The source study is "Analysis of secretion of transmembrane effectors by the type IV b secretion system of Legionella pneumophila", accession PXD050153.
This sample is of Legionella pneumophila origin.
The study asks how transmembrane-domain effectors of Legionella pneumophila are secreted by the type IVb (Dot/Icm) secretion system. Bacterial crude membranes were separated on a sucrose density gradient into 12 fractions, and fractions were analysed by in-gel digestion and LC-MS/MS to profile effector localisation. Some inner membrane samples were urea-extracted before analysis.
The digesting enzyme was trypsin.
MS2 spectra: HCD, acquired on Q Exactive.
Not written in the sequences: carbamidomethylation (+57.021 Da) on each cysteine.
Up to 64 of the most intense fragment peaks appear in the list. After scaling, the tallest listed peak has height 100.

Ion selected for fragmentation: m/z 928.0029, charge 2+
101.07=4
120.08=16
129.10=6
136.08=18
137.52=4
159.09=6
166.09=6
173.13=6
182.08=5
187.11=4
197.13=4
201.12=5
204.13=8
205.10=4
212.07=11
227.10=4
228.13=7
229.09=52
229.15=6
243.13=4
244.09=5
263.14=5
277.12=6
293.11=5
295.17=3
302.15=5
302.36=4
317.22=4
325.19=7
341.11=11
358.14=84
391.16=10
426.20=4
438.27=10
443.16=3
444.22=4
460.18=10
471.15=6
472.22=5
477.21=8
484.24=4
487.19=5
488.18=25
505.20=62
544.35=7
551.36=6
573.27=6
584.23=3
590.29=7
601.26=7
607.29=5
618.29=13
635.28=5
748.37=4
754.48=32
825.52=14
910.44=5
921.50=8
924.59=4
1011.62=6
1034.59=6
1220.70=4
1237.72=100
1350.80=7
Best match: NNEFIPQ[Deamidated]SVAPINLIGK
Confidence: 0.95
Not ruled out: none found
Error: +1.4 ppm
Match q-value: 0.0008
Stretches of unproven order: P6-Q7, P11-I12, N13-L14, G16-K17
Explained peaks: {"120.08": "Imm-F", "129.10": "y1-H2O+", "187.11": "y2-NH3+", "204.13": "y2+", "212.07": "b2-NH3+", "227.10": "int PQ[Deamidated]", "228.13": "int IN", "229.09": "b2+", "244.09": "int NE", "277.12": "int EF", "317.22": "y3+", "325.19": "int PIN", "341.11": "b3-NH3+", "358.14": "b3+", "391.16": "int NEF", "438.27": "int PINL", "477.21": "a4+", "484.24": "int PQ[Deamidated]SVA", "487.19": "b4-H2O+", "488.18": "b4-NH3+", "505.20": "b4+", "544.35": "y5+", "551.36": "int PINLI", "590.29": "a5+", "601.26": "b5-NH3+", "618.29": "b5+", "754.48": "y7+", "825.52": "y8+", "924.59": "y9+", "1011.62": "y10+", "1220.70": "y12-NH3+", "1237.72": "y12+", "1350.80": "y13+"}